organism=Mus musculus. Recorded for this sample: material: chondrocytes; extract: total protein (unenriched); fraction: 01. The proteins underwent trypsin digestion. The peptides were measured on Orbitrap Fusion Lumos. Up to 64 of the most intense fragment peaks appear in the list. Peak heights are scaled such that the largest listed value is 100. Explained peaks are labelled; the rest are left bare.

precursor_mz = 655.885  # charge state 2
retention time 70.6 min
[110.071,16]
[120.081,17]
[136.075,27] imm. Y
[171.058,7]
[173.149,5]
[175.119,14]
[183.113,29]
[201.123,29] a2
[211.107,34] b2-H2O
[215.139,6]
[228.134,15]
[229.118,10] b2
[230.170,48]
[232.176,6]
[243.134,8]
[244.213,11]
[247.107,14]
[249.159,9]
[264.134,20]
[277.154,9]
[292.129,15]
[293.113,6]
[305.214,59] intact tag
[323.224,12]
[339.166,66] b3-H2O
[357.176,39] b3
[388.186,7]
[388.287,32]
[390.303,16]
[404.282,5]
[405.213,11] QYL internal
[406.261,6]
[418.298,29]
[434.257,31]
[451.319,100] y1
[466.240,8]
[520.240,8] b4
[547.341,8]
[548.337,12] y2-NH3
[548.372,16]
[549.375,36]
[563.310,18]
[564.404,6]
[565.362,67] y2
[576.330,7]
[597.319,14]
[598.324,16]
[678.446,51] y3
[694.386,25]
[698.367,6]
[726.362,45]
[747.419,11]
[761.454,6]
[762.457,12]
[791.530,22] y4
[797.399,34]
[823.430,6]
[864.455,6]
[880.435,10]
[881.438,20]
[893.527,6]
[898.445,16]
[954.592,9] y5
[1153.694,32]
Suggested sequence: EVQYLLNK[TMTpro] 0.99
Modified residues: a TMTpro tag on K8 | Molecular formula: C54[13C]7H100N12[15N]2O17 | Monoisotopic mass: 1309.7566 Da | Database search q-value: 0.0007 | Source protein: Hypoxia up-regulated protein 1 (Hyou1, Q9JKR6) | Location: 901-908 | Precursor neutral mass: 1309.755 Da | Stretches of unproven order: E1-V2